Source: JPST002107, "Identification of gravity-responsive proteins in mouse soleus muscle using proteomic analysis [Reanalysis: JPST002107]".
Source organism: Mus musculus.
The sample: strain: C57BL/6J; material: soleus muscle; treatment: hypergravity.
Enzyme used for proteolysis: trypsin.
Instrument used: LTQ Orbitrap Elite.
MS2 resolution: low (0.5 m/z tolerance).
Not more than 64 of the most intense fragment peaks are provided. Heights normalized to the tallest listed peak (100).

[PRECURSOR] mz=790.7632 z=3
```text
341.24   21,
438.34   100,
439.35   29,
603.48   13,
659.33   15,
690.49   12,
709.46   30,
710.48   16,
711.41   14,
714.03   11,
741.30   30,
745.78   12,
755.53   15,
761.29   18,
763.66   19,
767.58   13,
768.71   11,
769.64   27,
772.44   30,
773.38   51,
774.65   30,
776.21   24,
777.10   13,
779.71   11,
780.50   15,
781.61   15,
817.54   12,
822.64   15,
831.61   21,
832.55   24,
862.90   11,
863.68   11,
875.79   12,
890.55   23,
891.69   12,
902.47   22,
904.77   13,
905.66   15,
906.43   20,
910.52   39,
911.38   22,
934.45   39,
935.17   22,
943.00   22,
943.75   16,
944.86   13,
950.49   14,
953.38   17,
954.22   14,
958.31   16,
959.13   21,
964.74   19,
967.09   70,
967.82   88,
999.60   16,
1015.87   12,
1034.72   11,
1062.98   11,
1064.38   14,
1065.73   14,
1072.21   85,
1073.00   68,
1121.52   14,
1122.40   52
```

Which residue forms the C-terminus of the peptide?
It is lysine (K).

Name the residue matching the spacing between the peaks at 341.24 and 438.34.
The spacing comes out at 97.10. That corresponds to proline (P), residue mass 97.05.

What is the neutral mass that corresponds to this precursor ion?
The expression (m/z − 1.00728) × 3 evaluates to 2369.268 Da.

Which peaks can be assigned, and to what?
| m/z | ion |
|---|---|
| 341.24 | y3 |
| 438.34 | y4 |
| 709.46 | y7 |
| 822.64 | y8 |
| 950.49 | y9 |
| 741.30 | y13(2+) |
| 905.66 | y16(2+) |
| 934.45 | y17(2+) |
| 1072.21 | y19(2+) |
| 690.49 | b6 |
| 890.55 | b8 |
| 831.61 | b14(2+) |
| 910.52 | b16(2+) |
| 967.09 | b17(2+) |
| 1015.87 | b18(2+) |
| 1064.38 | b19(2+) |
| 773.38 | b7-H2O |
| 439.35 | y4 M+1 |
| 710.48 | y7 M+1 |
| 891.69 | b8 M+1 |

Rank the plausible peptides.
KVFEGETVKLEC(+57.02)QISAIPPPK (prob. 0.99)

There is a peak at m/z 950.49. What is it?
The peak at m/z 950.49 is assigned to y9, which represents the last 9 residues (QISAIPPPK), charge 1+.

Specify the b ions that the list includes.
b6, b8, b14, b16, b17, b18 and b19.

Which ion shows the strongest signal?
You are looking at y4 at m/z 438.34, which corresponds to the last 4 residues (PPPK), charge 1+.

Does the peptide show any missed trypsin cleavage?
Missed sites: 2, after K1 and K9.